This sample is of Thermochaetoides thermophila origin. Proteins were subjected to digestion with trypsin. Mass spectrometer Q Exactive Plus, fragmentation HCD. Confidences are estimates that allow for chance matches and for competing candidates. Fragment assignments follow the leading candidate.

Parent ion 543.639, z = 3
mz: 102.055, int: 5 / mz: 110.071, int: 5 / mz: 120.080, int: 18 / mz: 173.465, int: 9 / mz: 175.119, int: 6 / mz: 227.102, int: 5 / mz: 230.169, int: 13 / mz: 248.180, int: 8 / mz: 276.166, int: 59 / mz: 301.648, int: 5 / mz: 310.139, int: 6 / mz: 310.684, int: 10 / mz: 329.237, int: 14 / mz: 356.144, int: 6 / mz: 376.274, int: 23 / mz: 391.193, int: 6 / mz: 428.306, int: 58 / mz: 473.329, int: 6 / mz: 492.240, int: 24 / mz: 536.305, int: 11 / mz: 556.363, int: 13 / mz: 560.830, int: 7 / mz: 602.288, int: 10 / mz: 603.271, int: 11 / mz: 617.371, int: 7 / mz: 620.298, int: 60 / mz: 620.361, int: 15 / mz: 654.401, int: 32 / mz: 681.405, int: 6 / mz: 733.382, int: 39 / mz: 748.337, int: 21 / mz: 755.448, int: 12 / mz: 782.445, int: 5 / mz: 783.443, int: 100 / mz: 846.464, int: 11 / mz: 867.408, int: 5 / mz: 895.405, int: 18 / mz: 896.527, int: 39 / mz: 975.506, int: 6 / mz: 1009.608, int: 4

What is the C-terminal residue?
Arginine, i.e. R.

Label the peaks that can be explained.
102.055 -> E immonium | 175.119 -> y1 | 227.102 -> internal-PE | 230.169 -> cleaved tag | 276.166 -> y2 | 301.648 -> y5-18(2+) | 329.237 -> b1 | 356.144 -> internal-PEE | 391.193 -> y3 | 428.306 -> b2 | 492.240 -> y4 | 602.288 -> y5-18 | 603.271 -> y5-17 | 620.298 -> y5 | 654.401 -> b4 | 733.382 -> y6 | 755.448 -> a5 | 783.443 -> b5 | 846.464 -> y7 | 896.527 -> b6 | 975.506 -> y8 | 1009.608 -> b7

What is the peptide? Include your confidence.
[TMT6plex]-VVPEELLQTDTR
Reliability: almost certain, 99%
Lower-ranked matches: none close

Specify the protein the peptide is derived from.
Plasma membrane ATPase (CTHT_0008510, G0S027, Chaetomium thermophilum), residues 71 to 82.

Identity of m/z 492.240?
The ion at m/z 492.240 is y4, corresponding to the last 4 residues (TDTR), charge 1+.